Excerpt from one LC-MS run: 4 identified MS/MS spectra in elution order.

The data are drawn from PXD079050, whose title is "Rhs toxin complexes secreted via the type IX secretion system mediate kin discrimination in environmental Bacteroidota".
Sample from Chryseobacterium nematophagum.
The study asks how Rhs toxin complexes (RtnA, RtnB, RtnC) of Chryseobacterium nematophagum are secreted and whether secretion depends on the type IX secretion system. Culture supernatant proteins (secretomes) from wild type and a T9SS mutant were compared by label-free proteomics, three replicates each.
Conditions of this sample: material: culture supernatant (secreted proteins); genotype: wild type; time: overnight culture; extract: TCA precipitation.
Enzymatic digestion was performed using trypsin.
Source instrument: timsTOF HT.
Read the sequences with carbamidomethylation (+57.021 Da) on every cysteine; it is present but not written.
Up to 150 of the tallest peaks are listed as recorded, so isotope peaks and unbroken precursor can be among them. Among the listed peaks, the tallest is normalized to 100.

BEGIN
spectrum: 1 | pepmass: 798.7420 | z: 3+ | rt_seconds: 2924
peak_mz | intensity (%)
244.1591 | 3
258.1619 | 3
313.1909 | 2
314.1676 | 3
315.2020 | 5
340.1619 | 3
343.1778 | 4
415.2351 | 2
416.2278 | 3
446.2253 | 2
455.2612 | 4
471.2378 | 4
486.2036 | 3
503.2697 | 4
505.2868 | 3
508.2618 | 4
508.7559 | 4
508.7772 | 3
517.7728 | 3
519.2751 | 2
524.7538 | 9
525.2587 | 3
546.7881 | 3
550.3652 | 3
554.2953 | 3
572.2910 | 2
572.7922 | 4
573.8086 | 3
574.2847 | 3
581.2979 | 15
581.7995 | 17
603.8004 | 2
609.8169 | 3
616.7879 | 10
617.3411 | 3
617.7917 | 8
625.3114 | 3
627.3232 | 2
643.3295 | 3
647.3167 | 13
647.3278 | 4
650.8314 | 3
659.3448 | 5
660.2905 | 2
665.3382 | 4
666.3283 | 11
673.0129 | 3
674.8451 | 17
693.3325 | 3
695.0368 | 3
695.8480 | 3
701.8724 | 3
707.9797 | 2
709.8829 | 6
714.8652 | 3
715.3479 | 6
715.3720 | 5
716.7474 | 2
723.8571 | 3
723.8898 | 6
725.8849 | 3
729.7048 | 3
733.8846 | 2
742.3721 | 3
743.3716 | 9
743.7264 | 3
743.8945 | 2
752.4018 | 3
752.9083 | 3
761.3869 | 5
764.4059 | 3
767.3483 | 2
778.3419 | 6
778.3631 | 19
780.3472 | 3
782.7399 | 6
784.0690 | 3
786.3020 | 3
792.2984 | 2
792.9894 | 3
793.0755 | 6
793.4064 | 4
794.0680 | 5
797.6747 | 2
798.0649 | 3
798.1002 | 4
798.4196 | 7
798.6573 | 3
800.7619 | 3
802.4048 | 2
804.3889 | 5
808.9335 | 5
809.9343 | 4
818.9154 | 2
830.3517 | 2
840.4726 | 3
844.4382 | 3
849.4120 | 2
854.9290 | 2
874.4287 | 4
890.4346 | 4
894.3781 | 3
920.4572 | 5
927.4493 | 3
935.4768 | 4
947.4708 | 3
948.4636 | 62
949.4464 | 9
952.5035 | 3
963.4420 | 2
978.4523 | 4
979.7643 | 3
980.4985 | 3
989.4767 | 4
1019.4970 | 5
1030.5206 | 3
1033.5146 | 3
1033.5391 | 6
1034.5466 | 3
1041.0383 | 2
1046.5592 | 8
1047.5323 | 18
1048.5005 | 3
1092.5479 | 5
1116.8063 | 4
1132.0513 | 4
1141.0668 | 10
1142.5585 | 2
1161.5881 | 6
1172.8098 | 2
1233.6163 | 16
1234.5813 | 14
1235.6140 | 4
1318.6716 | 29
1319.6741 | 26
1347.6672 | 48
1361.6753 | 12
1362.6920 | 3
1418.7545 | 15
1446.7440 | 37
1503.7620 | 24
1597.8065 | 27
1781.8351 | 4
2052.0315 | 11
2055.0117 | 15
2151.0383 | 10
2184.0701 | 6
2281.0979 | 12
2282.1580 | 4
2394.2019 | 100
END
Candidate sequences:
  LPEPTAHTSVQWVGIMNSMAPK 99%
Chemical formula: C106H168N28O31S2 | Precursor error: +7.1 ppm | Share of listed intensity explained: 54%
Peak annotations:
- y3, 315.2020
- y6, 647.3167
- y7, 778.3631
- y8^2, 446.2253
- y9, 948.4636
- y10, 1047.5323
- y11, 1233.6163
- y12, 1361.6753
- y19, 2055.0117
- y20, 2184.0701
- y20^2, 1092.5479
- y21, 2281.0979
- y21^2, 1141.0668
- b10, 1033.5391
- b11, 1161.5881
- b11^2, 581.2979
- b12, 1347.6672
- b13, 1446.7440
- b14, 1503.7620
- b15^2, 808.9335
- b16^2, 874.4287
- b20, 2151.0383
- y10-NH3, 1030.5206
- y17-NH3^2, 920.4572
- y19-NH3^2, 1019.4970
- y21-H2O^2, 1132.0513
- b10-H2O^2, 508.2618
- b11-H2O^2, 572.2910
- b11-NH3^2, 572.7922
- b12-H2O^2, 665.3382
- b13-H2O^2, 714.8652
- b13-NH3^2, 715.3479
- b14-H2O^2, 743.3716
- a12, 1319.6741
- parent-NH3^3, 793.0755
- parent, 2394.2019
- internal-WVG, 343.1778
- internal-QWVG, 471.2378
- b11^2+i, 581.7995
- parent-NH3^3+i, 793.4064
- b10+i, 1034.5466

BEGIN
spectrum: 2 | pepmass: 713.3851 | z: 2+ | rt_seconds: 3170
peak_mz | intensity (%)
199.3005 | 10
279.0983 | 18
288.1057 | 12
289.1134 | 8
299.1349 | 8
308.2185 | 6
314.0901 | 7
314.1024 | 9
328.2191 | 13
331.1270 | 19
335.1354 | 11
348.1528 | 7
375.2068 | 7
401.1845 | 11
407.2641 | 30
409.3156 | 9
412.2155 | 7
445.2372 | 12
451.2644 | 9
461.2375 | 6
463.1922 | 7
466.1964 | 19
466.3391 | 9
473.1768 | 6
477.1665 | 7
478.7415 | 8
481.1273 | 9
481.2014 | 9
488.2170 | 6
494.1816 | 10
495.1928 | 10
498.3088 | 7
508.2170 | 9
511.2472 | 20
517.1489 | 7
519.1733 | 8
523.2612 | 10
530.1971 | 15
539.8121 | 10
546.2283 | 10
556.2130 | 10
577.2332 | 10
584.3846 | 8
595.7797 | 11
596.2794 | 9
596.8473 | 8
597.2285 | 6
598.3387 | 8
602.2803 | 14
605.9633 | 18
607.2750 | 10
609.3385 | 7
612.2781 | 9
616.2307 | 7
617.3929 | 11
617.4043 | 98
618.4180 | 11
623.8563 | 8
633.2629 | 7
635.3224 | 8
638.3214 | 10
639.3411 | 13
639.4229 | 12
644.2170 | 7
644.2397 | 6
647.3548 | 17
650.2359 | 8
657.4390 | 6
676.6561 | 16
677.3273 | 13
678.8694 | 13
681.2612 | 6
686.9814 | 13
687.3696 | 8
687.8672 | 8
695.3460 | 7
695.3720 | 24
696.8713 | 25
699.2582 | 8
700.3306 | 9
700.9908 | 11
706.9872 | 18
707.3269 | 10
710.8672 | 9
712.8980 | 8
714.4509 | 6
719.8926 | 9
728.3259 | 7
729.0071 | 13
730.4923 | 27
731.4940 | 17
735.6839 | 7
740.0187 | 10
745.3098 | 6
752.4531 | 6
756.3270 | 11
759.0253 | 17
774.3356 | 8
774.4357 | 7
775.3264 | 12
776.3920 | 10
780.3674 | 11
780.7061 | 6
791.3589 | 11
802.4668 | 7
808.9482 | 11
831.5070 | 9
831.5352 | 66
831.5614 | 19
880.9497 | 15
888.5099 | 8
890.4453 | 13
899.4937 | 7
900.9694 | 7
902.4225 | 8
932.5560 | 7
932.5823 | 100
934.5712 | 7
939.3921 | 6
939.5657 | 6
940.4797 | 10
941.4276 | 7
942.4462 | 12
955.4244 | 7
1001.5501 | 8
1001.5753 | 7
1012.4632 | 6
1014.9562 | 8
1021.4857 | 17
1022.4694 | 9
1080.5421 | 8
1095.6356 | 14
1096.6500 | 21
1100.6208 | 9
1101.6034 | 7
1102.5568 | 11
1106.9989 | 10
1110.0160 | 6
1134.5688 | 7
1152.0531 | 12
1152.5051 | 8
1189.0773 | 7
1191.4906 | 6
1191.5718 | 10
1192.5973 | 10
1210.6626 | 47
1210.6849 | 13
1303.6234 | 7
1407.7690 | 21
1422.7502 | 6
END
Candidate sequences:
  NTDYTTLPILFK 99%
Chemical formula: C67H104N14O20 | Precursor error: +0.4 ppm | Share of listed intensity explained: 28% | Protein's organism: Chryseobacterium nematophagum
Peak annotations:
- y3, 407.2641
- y5, 617.4043
- y6, 730.4923
- y7, 831.5352
- y8, 932.5823
- y9, 1095.6356
- y10, 1210.6626
- b3, 331.1270
- b4, 494.1816
- y9-NH3^2, 539.8121
- y11-H2O^2, 647.3548
- b3-NH3, 314.1024
- b4-NH3, 477.1665
- b5-H2O, 577.2332
- b7-H2O, 791.3589
- a4, 466.1964
- y6+i, 731.4940

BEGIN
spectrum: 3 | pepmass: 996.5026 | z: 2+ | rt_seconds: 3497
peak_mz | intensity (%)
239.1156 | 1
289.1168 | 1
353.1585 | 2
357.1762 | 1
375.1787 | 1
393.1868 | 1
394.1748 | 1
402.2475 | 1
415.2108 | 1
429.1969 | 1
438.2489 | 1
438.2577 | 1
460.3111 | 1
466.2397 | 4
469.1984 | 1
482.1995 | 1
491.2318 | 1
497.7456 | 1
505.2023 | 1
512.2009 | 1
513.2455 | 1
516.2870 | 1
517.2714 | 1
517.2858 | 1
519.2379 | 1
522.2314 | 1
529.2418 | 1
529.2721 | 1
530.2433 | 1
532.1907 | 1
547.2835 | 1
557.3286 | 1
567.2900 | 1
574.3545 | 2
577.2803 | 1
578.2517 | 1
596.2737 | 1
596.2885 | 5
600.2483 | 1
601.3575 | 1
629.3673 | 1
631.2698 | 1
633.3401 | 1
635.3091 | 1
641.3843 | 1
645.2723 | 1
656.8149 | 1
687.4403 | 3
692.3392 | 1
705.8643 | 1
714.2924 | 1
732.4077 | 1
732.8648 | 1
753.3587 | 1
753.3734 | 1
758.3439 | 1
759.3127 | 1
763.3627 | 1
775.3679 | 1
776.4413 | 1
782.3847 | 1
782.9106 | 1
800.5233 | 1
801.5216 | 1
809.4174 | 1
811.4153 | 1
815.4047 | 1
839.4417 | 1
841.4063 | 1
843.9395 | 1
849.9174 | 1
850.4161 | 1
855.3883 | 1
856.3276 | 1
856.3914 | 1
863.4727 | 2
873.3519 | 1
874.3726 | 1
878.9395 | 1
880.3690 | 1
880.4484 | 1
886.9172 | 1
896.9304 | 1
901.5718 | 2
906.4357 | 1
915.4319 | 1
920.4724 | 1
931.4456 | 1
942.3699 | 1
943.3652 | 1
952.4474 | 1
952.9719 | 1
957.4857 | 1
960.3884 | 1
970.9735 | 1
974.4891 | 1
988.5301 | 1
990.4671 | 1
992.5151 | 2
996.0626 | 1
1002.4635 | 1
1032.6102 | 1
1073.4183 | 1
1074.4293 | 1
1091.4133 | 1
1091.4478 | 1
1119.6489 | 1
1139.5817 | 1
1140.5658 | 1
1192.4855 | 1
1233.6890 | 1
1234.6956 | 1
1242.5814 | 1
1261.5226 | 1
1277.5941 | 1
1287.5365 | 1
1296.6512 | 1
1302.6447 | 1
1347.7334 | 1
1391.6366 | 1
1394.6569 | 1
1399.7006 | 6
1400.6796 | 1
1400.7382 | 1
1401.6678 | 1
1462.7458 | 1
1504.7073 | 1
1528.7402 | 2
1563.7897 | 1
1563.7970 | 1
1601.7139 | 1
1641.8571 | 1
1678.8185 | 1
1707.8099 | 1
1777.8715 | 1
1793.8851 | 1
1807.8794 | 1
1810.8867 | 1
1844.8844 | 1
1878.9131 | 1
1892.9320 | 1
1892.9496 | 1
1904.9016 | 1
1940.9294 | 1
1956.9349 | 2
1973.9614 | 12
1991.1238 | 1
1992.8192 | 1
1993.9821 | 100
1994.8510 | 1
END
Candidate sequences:
  LAEDTDNNSMTILNSLLK 90%
Chemical formula: C83H142N22O32S | Precursor error: +1.3 ppm | Share of listed intensity explained: 10%
Peak annotations:
- y4, 460.3111
- y5, 574.3545
- y6, 687.4403
- y7, 800.5233
- y8, 901.5718
- y9, 1032.6102
- y10, 1119.6489
- y11, 1233.6890
- y12, 1347.7334
- y13, 1462.7458
- y14, 1563.7970
- y15, 1678.8185
- y16, 1807.8794
- y17, 1878.9131
- b4, 429.1969
- b6, 645.2723
- b7, 759.3127
- b8, 873.3519
- b9, 960.3884
- b11, 1192.4855
- y5-NH3, 557.3286
- y17-NH3^2, 931.4456
- b8-NH3, 856.3276
- b10-H2O, 1073.4183
- b15-H2O, 1601.7139
- b10-H2O+i, 1074.4293
Probably mixed in: THNLEPYFESFINNLR (2+), giving b2 239.1156, b3 353.1585, y3 402.2475, b4 466.2397, y4 516.2870, b6 692.3392, y6 776.4413, y7 863.4727, y8 992.5151, b8 1002.4635, y9 1139.5817, y10 1302.6447, y11 1399.7006, y12 1528.7402, y15 1892.9320

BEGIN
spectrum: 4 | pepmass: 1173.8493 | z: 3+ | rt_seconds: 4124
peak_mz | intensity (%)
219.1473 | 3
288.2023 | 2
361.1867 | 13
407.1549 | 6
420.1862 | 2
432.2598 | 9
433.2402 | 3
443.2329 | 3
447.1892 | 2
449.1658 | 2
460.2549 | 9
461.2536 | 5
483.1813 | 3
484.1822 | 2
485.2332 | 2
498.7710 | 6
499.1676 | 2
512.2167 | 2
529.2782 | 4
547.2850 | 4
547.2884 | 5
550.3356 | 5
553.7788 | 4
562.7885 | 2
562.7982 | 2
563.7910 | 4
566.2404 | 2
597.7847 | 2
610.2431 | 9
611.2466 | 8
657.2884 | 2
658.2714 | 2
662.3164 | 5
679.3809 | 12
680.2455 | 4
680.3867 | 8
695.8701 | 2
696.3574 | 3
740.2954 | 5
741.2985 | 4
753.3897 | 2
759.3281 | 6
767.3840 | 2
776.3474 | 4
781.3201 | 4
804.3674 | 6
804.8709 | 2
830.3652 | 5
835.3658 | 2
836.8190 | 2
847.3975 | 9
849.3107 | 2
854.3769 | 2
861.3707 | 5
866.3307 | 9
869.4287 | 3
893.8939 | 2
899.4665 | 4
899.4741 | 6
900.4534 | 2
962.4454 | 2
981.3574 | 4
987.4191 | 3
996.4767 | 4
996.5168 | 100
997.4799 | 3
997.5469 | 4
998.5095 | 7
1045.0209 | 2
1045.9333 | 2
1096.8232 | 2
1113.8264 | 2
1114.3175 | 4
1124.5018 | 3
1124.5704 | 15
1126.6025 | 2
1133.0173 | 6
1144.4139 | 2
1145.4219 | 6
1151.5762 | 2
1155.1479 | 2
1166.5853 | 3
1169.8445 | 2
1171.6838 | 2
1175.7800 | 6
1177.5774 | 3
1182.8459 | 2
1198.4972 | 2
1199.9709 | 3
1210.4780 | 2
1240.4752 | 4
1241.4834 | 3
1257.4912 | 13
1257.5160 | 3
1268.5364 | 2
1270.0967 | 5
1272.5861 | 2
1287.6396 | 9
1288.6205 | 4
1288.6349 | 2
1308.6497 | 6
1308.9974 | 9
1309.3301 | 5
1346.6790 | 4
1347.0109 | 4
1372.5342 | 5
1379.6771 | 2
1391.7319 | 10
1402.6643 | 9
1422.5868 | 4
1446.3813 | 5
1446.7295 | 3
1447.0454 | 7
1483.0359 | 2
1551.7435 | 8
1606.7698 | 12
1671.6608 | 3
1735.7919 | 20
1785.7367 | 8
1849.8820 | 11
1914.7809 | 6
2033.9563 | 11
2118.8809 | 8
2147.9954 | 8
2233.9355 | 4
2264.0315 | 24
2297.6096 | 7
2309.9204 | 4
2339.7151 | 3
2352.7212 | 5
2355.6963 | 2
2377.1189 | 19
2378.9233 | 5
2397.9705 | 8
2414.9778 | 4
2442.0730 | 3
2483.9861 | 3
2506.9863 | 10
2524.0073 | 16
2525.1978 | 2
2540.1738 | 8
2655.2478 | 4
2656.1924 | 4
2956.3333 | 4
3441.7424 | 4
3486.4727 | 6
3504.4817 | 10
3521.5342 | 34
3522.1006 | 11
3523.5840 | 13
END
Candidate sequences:
  ESFSNDWDYIDNGQIEGFDYQPGYEYVLR 99%
Chemical formula: C160H215N37O54 | Precursor error: +1.3 ppm | Share of listed intensity explained: 35% | Protein's organism: Chryseobacterium nematophagum
Peak annotations:
- y2, 288.2023
- y4, 550.3356
- y5, 679.3809
- y7, 899.4665
- y8, 996.5168
- y8^2, 498.7710
- y9, 1124.5704
- y9^2, 562.7885
- y10, 1287.6396
- y11, 1402.6643
- y13, 1606.7698
- y14, 1735.7919
- y17, 2033.9563
- y18, 2147.9954
- y21^2, 1270.0967
- b6, 680.2455
- b7, 866.3307
- b8, 981.3574
- b9, 1144.4139
- b10, 1257.5160
- b11, 1372.5342
- b14, 1671.6608
- b21, 2524.0073
- y9-H2O^2, 553.7788
- b7-NH3, 849.3107
- b10-NH3, 1240.4752
- b20-NH3, 2378.9233
- b21-NH3, 2506.9863
- internal-DYQ, 407.1549
- internal-PGYE, 447.1892
- internal-EGFD, 449.1658
- y5+i, 680.3867
- b10-NH3+i, 1241.4834
- y10+i, 1288.6349